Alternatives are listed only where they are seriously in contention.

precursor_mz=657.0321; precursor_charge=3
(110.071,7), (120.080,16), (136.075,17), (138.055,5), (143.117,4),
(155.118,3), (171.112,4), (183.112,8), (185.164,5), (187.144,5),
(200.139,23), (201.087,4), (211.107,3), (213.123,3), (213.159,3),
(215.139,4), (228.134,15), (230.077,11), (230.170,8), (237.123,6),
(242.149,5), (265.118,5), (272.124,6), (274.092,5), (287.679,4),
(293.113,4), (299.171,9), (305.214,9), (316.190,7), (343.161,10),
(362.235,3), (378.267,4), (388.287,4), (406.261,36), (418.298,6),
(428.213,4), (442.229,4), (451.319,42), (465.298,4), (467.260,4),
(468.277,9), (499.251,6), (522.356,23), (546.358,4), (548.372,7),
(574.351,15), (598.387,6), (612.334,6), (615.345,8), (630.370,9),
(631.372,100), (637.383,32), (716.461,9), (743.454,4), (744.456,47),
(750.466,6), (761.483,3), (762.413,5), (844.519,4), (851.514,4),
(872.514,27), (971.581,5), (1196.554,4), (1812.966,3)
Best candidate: NLAEALLTYETLDAK[TMTpro] (confident)
Monoisotopic mass: 1968.0740 Da; Precursor mass error: +0.2 ppm; Explained intensity: 30%; Bond coverage: 10 of 14; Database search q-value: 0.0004; Source protein: ATP-dependent zinc metalloprotease YME1L1 (Yme1l1, O88967); Protein positions: 687-701; Organism: Mus musculus
Interpreted peaks: 136.075 imm(Y), 200.139 a2+, 211.107 b2-NH3+, 228.134 b2+, 272.124 int(AEA), 299.171 b3+, 305.214 whole tag, 428.213 b4+, 451.319 y1+, 499.251 b5+, 522.356 y2+, 612.334 b6+, 637.383 y3+, 750.466 y4+, 851.514 y5+

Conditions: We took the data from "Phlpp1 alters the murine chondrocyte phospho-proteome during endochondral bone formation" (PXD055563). The material is from Mus musculus. Experimental condition: material: chondrocytes; extract: total protein (unenriched); fraction: 10. Peptides were generated by digestion with trypsin. Instrument = Orbitrap Fusion Lumos.